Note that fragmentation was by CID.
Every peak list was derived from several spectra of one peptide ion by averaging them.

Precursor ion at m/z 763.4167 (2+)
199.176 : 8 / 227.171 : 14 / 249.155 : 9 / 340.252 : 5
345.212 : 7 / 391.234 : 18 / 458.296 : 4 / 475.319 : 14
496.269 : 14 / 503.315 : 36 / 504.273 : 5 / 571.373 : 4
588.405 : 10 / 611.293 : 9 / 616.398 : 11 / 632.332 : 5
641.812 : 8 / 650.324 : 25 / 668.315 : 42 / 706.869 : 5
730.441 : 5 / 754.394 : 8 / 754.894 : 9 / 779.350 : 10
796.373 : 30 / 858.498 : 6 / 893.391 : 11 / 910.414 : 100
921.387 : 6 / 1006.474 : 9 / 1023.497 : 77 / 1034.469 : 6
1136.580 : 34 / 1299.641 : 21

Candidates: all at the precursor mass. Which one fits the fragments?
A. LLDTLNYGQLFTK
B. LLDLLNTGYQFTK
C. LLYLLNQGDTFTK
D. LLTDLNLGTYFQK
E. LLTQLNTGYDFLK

C
Number of matched b and y ions: 4 for A, 4 for B, 15 for C, 4 for D and 4 for E.

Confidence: 99%
Annotated peaks:
y4 496.269
y5 611.293
y6 668.315
y7 796.373
y8 910.414
y9 1023.497
y10 1136.580
y11 1299.641
y11^2 650.324
y12^2 706.869
b2 227.171
b4 503.315
b5 616.398
b6 730.441
b7 858.498
y7-NH3 779.350
y8-NH3 893.391
y9-NH3 1006.474
y11-NH3^2 641.812
a2 199.176
a4 475.319
a5 588.405
p-H2O^2 754.394
p-NH3^2 754.894
internal YLLN 504.273